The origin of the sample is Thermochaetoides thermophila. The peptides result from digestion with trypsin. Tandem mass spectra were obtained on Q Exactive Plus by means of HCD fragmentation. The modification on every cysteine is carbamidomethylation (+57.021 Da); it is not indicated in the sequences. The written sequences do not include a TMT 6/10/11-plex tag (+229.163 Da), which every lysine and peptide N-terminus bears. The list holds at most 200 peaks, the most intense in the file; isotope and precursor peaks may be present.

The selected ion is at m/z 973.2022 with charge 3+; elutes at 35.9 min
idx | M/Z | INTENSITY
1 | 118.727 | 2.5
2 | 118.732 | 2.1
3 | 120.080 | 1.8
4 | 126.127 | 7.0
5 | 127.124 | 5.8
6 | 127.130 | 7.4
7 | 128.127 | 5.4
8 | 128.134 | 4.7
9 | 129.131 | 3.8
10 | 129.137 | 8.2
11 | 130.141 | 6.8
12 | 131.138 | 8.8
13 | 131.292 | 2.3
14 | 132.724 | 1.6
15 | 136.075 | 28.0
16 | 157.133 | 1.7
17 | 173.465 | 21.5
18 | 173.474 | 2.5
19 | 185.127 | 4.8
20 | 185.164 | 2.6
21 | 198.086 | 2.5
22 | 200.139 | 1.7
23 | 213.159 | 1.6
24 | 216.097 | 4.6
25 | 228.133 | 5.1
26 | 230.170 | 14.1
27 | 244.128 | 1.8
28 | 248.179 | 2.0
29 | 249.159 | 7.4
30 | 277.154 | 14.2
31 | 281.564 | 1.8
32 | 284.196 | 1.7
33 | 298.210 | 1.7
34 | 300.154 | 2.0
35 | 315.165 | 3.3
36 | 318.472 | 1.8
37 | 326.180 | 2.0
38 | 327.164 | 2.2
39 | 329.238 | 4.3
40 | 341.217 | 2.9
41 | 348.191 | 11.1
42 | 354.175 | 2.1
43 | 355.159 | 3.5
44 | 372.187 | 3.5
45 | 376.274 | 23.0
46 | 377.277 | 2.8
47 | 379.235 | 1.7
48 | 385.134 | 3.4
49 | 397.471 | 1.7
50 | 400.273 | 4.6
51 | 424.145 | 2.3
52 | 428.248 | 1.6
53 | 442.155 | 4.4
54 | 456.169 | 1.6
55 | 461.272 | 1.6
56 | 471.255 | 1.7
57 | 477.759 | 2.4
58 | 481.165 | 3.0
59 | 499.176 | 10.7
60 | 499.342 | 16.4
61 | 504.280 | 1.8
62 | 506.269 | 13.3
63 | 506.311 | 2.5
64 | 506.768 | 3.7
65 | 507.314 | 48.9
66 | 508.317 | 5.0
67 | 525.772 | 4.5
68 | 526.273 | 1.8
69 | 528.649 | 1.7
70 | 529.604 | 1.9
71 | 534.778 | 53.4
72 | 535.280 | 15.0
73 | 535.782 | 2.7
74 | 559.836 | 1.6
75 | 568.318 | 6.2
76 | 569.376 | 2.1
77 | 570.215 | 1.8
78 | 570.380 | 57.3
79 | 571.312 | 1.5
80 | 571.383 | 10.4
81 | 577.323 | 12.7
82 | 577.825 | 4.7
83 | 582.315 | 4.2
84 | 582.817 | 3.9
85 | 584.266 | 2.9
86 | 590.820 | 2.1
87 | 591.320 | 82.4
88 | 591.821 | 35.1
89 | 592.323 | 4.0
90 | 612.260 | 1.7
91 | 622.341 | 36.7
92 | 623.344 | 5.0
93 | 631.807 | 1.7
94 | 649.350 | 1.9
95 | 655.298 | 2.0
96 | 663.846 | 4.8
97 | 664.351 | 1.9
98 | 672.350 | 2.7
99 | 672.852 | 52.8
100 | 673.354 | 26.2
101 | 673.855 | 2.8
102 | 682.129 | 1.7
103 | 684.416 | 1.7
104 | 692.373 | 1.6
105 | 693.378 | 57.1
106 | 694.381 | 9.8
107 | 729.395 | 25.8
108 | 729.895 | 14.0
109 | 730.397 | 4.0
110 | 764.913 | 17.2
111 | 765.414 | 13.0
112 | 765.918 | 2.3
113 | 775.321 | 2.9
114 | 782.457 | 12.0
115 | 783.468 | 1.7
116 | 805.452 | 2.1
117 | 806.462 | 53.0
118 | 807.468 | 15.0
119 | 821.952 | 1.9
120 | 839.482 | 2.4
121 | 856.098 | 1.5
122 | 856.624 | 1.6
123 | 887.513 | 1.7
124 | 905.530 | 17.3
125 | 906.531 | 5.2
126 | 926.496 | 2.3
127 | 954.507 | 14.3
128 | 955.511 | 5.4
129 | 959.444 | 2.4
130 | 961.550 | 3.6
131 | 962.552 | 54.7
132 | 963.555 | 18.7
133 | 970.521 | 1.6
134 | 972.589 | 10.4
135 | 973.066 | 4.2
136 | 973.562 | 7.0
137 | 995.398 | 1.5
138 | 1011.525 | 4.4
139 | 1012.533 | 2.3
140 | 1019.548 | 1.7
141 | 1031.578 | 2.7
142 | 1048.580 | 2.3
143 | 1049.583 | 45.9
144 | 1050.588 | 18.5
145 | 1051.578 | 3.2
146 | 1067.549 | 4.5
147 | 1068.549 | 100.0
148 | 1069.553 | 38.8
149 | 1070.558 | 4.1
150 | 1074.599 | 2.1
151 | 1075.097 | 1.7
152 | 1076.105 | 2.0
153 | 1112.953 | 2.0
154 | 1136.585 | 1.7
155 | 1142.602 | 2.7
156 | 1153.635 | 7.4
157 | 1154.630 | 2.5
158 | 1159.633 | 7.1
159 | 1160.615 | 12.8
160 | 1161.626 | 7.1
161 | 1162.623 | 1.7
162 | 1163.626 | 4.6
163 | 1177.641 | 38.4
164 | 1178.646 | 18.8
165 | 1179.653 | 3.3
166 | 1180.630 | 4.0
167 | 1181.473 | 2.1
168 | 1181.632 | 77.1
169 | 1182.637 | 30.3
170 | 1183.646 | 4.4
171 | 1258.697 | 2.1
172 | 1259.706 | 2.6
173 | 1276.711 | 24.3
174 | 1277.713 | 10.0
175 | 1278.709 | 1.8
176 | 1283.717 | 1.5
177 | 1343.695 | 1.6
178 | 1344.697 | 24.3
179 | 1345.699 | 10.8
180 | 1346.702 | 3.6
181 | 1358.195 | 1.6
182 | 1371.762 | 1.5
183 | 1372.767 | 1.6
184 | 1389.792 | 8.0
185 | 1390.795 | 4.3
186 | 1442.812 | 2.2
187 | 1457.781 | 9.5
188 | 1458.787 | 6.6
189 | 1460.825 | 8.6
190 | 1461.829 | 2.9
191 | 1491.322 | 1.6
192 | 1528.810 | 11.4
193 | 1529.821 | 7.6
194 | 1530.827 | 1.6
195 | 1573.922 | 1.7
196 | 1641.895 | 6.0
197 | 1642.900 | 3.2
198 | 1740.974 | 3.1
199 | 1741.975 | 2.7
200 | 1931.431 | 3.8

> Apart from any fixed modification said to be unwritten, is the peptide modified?
Yes. Mods: deamidation on N8.

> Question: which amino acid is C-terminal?
Lysine, symbol K.

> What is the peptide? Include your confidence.
VAVAPDGN[+0.9840]GGIYLALVQSGVLADMK, almost certain

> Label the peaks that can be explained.
126.127 -> tag reporter | 127.124 -> tag reporter | 127.130 -> tag reporter | 128.127 -> tag reporter | 128.134 -> tag reporter | 129.131 -> tag reporter | 129.137 -> tag reporter | 130.141 -> tag reporter | 131.138 -> tag reporter | 136.075 -> imm(Y) | 157.133 -> int LA-28 | 185.127 -> int LA | 185.164 -> int LV-28 | 198.086 -> int QS-18 | 200.139 -> int VQ-28 | 213.159 -> int LV | 216.097 -> int QS | 228.133 -> int VQ | 230.170 -> whole tag | 244.128 -> int SGV | 249.159 -> int IY-28 | 277.154 -> int IY | 284.196 -> int ALV | 298.210 -> int LAL | 300.154 -> int LAD | 315.165 -> int VQS | 329.238 -> b1 | 341.217 -> int LVQ | 348.191 -> int YLA | 372.187 -> int VQSG | 376.274 -> y1 | 377.277 -> y1 M+1 | 385.134 -> int PDGN[+0.9840] | 400.273 -> b2 | 428.248 -> int LVQS | 442.155 -> int PDGN[+0.9840]G | 461.272 -> int IYLA | 499.176 -> int PDGN[+0.9840]GG | 499.342 -> b3 | 507.314 -> y2 | 508.317 -> y2 M+1 | 570.380 -> b4 | 571.383 -> b4 M+1 | 622.341 -> y3 | 623.344 -> y3 M+1 | 693.378 -> y4 | 694.381 -> y4 M+1 | 782.457 -> b6 | 806.462 -> y5 | 807.468 -> y5 M+1 | 839.482 -> b7 | 887.513 -> y6-18 | 905.530 -> y6 | 906.531 -> y6 M+1 | 954.507 -> b8 | 955.511 -> b8 M+1 | 962.552 -> y7 | 963.555 -> y7 M+1 | 1011.525 -> b9 | 1012.533 -> b9 M+1 | 1031.578 -> y8-18 | 1049.583 -> y8 | 1050.588 -> y8 M+1 | 1068.549 -> b10 | 1069.553 -> b10 M+1 | 1070.558 -> b10 M+2 | 1153.635 -> a11 | 1154.630 -> a11 M+1 | 1159.633 -> y9-18 | 1160.615 -> y9-17 | 1161.626 -> y9-17 M+1 | 1162.623 -> y9-17 M+2 | 1163.626 -> b11-18 | 1177.641 -> y9 | 1178.646 -> y9 M+1 | 1179.653 -> y9 M+2 | 1181.632 -> b11 | 1182.637 -> b11 M+1 | 1183.646 -> b11 M+2 | 1258.697 -> y10-18 | 1259.706 -> y10-18 M+1 | 1276.711 -> y10 | 1277.713 -> y10 M+1 | 1278.709 -> y10 M+2 | 1344.697 -> b12 | 1345.699 -> b12 M+1 | 1346.702 -> b12 M+2 | 1372.767 -> y11-17 | 1389.792 -> y11 | 1390.795 -> y11 M+1 | 1442.812 -> y12-18 | 1457.781 -> b13 | 1458.787 -> b13 M+1 | 1460.825 -> y12 | 1461.829 -> y12 M+1 | 1528.810 -> b14 | 1529.821 -> b14 M+1 | 1530.827 -> b14 M+2 | 1573.922 -> y13 | 1641.895 -> b15 | 1642.900 -> b15 M+1 | 1740.974 -> b16 | 1741.975 -> b16 M+1

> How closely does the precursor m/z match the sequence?
-6.5 ppm, based on a calculated m/z of 973.2085.

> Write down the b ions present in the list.
b1, b2, b3, b4, b6, b7, b8, b9, b10, b11, b12, b13, b14, b15 and b16.

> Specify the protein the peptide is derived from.
UDP-N-acetylglucosamine diphosphorylase (CTHT_0058610, G0SCW5, Chaetomium thermophilum), residues 224 to 248.